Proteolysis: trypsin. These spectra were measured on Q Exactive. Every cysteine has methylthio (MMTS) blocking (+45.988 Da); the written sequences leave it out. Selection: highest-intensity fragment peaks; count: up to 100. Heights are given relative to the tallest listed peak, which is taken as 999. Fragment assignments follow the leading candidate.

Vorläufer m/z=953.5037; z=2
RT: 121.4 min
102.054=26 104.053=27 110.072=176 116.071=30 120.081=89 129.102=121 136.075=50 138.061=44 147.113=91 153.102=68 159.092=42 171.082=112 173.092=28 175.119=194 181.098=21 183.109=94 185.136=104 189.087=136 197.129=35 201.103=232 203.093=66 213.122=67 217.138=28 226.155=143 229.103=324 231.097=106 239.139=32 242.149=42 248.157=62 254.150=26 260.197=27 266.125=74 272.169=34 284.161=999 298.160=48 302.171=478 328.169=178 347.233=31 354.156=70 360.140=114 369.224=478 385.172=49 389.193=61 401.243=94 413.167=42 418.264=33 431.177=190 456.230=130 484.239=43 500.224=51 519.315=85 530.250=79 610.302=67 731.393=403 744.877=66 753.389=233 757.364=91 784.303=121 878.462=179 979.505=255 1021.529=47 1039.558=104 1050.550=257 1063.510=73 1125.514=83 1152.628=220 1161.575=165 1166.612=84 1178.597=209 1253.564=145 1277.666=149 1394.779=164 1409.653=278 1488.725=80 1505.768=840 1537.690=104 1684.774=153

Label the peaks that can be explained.
284.16 [b3-H2O], 1505.77 [y14], 302.17 [b3], 731.39 [y7], 229.10 [internal PM], 1050.55 [y10], 979.51 [y9], 753.39 [y14^2+], 1178.60 [y11], 878.46 [y8], 328.17 [internal VPM], 1161.58 [y11-NH3], 1277.67 [y12], 189.09 [b2], 456.23 [internal PMVQ], 129.10 [y1-H2O], 401.24 [b4], 147.11 [y1], 120.08 [imm. F], 519.32 [y5], 1488.73 [b14], 744.88 [y14-NH3^2+], 248.16 [y2], 385.17 [internal PDTA], 484.24 [internal PDTAV], 197.13 [internal VP], 418.26 [y4], 347.23 [y3], 173.09 [internal AT], 104.05 [imm. M]

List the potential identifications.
{"STLVPMVQATFPDTAVTK": 0.99}

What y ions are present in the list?
y1, y2, y3, y4, y5, y7, y8, y9, y10, y11, y12 and y14.